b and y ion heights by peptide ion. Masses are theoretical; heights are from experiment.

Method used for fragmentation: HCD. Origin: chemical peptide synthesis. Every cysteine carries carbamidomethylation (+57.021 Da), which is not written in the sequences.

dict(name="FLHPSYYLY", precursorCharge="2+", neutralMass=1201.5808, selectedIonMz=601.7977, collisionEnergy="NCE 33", m_z=np.array([182.081,295.165,398.219,454.719,582.303,745.367,908.430,1021.514]), height=np.array([999,230,829,30,60,370,819,230]), ann=["y1","y2","b3","b7++","b5","b6","b7","b8"])

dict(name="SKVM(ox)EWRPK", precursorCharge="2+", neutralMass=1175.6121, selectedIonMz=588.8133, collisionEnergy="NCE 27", m_z=np.array([147.113,216.134,244.166,315.203,400.267,431.716,462.238,467.234,481.250,515.761,545.297,586.346,591.281,715.389,777.360,862.424,933.461,961.492]), height=np.array([70,919,450,460,240,50,120,230,549,30,300,539,200,320,90,799,390,999]), ann=["y1","b2","y2","b3","y3","y6++","b4","b7++","y7++","b8++","y8++","y4","b5","y5","b6","y6","b7","y7"])

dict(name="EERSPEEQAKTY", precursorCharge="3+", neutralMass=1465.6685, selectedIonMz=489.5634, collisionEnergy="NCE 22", m_z=np.array([182.081,259.092,283.129,305.663,364.664,370.185,411.224,415.194,429.185,482.261,493.215,502.226,528.733,592.781,599.278,604.799,610.320,643.305,669.320,728.321,739.362,857.364,868.405,985.422,1056.459]), height=np.array([222,22,244,178,144,144,222,44,233,999,133,67,22,33,33,144,821,155,44,289,599,144,67,11,33]), ann=["y1","b2","y2","y5++","b6++","y6++","y3","b3","b7++","y4","b8++","b4","b9++","b10++","b5","y10++","y5","b11++","y11++","b6","y6","b7","y7","b8","b9"])

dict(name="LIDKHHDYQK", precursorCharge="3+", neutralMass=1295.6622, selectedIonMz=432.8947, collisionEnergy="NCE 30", m_z=np.array([147.113,227.175,275.171,342.202,345.664,414.193,438.235,478.241,535.754,553.262,575.786,592.296,690.321,827.379,955.474]), height=np.array([260,100,50,40,140,200,180,320,999,150,40,709,260,230,30]), ann=["y1","b2","y2","b3","y5++","y6++","y3","y7++","y8++","y4","b9++","y9++","y5","y6","y7"])

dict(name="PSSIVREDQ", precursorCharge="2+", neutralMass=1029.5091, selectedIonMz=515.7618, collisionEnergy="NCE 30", m_z=np.array([147.076,185.092,262.103,272.124,385.208,391.146,442.727,467.235,547.247,646.315,759.400,769.420,846.432,884.447,933.464]), height=np.array([949,400,190,160,120,180,160,40,160,410,330,190,899,240,999]), ann=["y1","b2","y2","b3","b4","y3","b8++","y8++","y4","y5","y6","b7","y7","b8","y8"])

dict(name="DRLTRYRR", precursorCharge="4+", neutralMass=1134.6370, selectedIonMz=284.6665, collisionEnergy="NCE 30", m_z=np.array([166.114,175.119,217.466,247.645,251.149,272.135,288.844,321.688,376.220,385.219,432.762,486.267,494.283]), height=np.array([47,917,35,364,165,764,999,141,82,176,94,47,71]), ann=["y2++","y1","y4+++","y3++","y5+++","b2","y6+++","b5++","y5++","b3","y6++","b4","y3"])

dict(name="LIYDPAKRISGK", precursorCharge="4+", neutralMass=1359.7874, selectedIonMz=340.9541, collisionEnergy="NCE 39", m_z=np.array([147.113,204.134,227.175,230.154,286.184,291.166,344.727,380.245,404.250,428.772,486.285,560.352,688.446,759.484,856.536]), height=np.array([190,190,60,40,60,180,70,240,90,799,50,480,539,999,370]), ann=["y1","y2","b2","y6+++","y8+++","y3","y6++","y7++","y4","y8++","y9++","y5","y6","y7","y8"])

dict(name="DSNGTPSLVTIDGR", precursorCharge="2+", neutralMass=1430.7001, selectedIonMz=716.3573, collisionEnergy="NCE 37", m_z=np.array([175.119,203.066,232.140,347.167,374.131,460.251,479.272,561.299,660.367,773.452,860.484,957.536,1058.584,1115.605]), height=np.array([70,60,470,50,80,40,30,200,110,100,130,999,50,50]), ann=["y1","b2","y2","y3","b4","y4","y9++","y5","y6","y7","y8","y9","y10","y11"])

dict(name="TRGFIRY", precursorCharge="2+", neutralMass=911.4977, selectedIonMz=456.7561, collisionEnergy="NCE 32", m_z=np.array([182.081,258.156,338.182,366.219,406.232,451.266,462.246,575.330,598.335,655.356]), height=np.array([160,90,70,370,110,90,390,500,100,999]), ann=["y1","b2","y2","b6++","y6++","y3","b4","b5","y4","y5"])

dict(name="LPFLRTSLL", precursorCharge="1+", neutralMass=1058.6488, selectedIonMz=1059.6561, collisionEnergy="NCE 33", m_z=np.array([211.144,358.213,471.297,627.398,728.445,815.477,928.561,946.572]), height=np.array([100,280,110,380,50,80,300,999]), ann=["b2","b3","b4","b5","b6","b7","b8","y8"])

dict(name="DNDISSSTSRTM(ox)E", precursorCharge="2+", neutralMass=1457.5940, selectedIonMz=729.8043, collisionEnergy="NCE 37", m_z=np.array([148.060,230.077,295.096,345.104,396.144,458.188,545.220,552.245,639.277,740.324,827.356,914.388,1001.420,1063.465,1114.505,1229.531]), height=np.array([10,480,30,999,30,30,10,20,60,80,110,170,430,20,50,20]), ann=["y1","b2","y2","b3","y3","b4","b5","y4","y5","y6","y7","y8","y9","b10","y10","y11"])

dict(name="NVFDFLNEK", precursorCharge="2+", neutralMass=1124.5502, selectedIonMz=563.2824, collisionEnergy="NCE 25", m_z=np.array([214.119,361.187,390.198,456.727,476.214,503.282,506.261,650.351,765.378,912.446]), height=np.array([360,50,50,20,10,30,20,100,190,999]), ann=["b2","b3","y3","y7++","b4","y4","y8++","y5","y6","y7"])

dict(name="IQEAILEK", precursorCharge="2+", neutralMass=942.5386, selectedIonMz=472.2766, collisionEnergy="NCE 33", m_z=np.array([147.113,242.150,276.155,371.193,389.239,415.735,442.230,502.324,555.314,573.361,702.403,830.462]), height=np.array([559,480,330,50,709,20,160,240,60,300,999,480]), ann=["y1","b2","y2","b3","y3","y7++","b4","y4","b5","y5","y6","y7"])

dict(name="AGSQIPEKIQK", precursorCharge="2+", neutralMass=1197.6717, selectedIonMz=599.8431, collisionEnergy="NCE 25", m_z=np.array([147.113,216.098,275.171,344.156,457.241,492.298,516.350,535.814,564.325,742.446,855.530,924.515,1052.573]), height=np.array([61,61,61,212,272,30,61,121,61,999,121,61,61]), ann=["y1","b3","y2","b4","b5","y8++","y4","y9++","y10++","y6","y7","b9","b10"])